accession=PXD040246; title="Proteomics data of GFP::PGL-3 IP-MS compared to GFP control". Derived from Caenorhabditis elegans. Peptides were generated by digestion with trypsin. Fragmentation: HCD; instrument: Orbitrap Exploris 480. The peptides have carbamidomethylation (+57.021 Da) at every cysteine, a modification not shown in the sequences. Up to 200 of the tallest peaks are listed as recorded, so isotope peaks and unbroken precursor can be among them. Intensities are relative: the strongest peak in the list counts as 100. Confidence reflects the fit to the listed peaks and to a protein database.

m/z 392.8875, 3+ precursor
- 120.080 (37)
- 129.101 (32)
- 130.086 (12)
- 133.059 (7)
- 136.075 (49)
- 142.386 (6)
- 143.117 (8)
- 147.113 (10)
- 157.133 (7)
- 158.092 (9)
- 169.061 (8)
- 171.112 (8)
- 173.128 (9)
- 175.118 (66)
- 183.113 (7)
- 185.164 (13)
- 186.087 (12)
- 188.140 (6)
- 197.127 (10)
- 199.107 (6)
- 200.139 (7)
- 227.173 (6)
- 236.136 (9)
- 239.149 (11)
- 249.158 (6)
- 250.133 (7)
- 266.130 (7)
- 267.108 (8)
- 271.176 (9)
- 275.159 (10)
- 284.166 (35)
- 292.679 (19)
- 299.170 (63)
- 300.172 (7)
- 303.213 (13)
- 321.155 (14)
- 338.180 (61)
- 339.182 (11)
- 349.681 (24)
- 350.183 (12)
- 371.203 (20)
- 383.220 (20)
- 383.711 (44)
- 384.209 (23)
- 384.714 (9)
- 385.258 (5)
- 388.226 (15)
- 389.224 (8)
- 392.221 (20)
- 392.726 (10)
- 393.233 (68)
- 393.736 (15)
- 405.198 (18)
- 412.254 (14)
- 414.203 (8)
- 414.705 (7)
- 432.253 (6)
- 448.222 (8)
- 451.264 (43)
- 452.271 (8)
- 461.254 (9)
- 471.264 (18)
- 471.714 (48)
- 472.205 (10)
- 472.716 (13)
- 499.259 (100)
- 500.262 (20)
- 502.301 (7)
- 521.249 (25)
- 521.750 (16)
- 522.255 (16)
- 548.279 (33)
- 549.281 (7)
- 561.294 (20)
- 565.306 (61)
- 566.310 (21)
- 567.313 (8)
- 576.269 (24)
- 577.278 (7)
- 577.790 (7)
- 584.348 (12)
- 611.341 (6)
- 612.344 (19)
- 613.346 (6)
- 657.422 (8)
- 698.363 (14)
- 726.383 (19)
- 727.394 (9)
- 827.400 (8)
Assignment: VRDQLNIYR, firm, 99%
Elemental formula: C51H85N17O15; Matched intensity: 41%; Bonds covered: 6 of 8; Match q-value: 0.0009
What each peak is:
| m/z | ion |
|---|---|
| 120.080 | b2-NH3++ |
| 136.075 | immonium Y |
| 158.092 | y1-NH3+ |
| 175.118 | y1+ |
| 239.149 | b2-NH3+ |
| 250.133 | b4++ |
| 321.155 | y2-NH3+ |
| 338.180 | y2+ |
| 339.182 | y2+ iso1 |
| 371.203 | b3+ |
| 451.264 | y3+ |
| 452.271 | y3+ iso1 |
| 471.264 | a4+ |
| 499.259 | b4+ |
| 500.262 | b4+ iso1 |
| 548.279 | y4-NH3+ |
| 549.281 | y4-NH3+ iso1 |
| 565.306 | y4+ |
| 566.310 | y4+ iso1 |
| 567.313 | y4+ iso2 |
| 584.348 | a5+ |
| 612.344 | b5+ |
| 613.346 | b5+ iso1 |
| 726.383 | b6+ |